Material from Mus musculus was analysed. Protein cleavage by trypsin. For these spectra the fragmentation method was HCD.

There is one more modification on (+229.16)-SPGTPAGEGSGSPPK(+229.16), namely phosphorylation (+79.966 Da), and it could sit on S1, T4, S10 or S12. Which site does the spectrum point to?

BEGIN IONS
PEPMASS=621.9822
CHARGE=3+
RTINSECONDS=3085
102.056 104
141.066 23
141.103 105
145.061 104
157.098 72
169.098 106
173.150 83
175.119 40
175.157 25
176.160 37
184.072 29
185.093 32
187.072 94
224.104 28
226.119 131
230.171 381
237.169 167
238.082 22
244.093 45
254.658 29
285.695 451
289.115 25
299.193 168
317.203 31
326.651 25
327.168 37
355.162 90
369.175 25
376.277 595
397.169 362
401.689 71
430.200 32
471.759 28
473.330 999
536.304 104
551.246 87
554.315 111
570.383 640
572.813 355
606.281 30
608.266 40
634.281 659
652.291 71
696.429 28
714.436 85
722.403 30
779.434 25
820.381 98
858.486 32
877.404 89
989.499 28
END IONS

Modification at S1 explains b1 at 397.169 and b3 at 551.246; modification at T4 does not. The modification must be on S1, not on S10, to fit b1 at 397.169, b6 at 820.381 and b7 at 877.404. Evidence: b1 at 397.169, b6 at 820.381 and b7 at 877.404. Fits S1. Does not fit S12. S1 is the modified position, so the peptide reads (+229.16)-S(+79.97)PGTPAGEGSGSPPK(+229.16).

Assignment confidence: 0.99
Assigned peaks:
Imm-E 102.056
internal-PA-CO 141.103
internal-GS 145.061
internal-SP-CO 157.098
internal-PA 169.098
internal-SP 185.093
internal-GE 187.072
internal-PAG 226.119
intact tag 230.171
y2^2 237.169
internal-GEG 244.093
y3^2 285.695
internal-GSGS 289.115
internal-GTPA 327.168
internal-PAGE 355.162
a1 369.175
y1 376.277
b1 397.169
y2 473.330
b3 551.246
b4-H3PO4 554.315
y3 570.383
b4-H2O 634.281
b4 652.291
y5-H2O 696.429
y5 714.436
b6-H3PO4 722.403
b7-H3PO4 779.434
b6 820.381
y7 858.486
b7 877.404